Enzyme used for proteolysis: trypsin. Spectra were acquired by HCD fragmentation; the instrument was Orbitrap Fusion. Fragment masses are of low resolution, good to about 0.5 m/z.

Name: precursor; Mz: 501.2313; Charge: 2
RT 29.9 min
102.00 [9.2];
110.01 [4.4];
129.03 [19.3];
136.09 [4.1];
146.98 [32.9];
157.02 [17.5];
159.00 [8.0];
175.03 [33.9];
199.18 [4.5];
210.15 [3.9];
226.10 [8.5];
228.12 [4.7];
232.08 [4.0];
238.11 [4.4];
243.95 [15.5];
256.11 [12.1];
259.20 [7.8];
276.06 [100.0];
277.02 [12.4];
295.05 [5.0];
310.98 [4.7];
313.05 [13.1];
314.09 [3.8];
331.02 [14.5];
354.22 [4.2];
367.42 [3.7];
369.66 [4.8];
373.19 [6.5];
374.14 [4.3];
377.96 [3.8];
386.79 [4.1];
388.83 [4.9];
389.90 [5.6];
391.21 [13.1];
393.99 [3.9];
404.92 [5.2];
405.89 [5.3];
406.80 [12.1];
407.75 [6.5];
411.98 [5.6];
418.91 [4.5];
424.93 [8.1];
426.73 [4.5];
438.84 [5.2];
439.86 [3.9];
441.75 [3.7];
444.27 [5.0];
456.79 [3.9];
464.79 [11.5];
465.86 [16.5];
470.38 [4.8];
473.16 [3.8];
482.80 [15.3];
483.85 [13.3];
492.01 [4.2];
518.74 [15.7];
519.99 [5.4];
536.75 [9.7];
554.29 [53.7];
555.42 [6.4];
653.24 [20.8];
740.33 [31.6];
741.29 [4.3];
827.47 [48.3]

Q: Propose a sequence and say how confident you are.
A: SSSSVYDTR [high, 99%]

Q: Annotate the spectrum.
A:
  136.09 Y immonium
  146.98 a_2
  157.02 b_2-H2O or y_1-H2O
  175.03 y_1 or b_2
  243.95 b_3-H2O
  259.20 y_2-NH3
  276.06 y_2
  331.02 b_4-H2O
  373.19 y_3-H2O
  391.21 y_3
  554.29 y_4
  555.42 y_4 M+1
  653.24 y_5
  740.33 y_6
  741.29 y_6 M+1
  827.47 y_7

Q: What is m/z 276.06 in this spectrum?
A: m/z 276.06 corresponds to y_2, i.e. the last 2 residues (TR), charge 1+.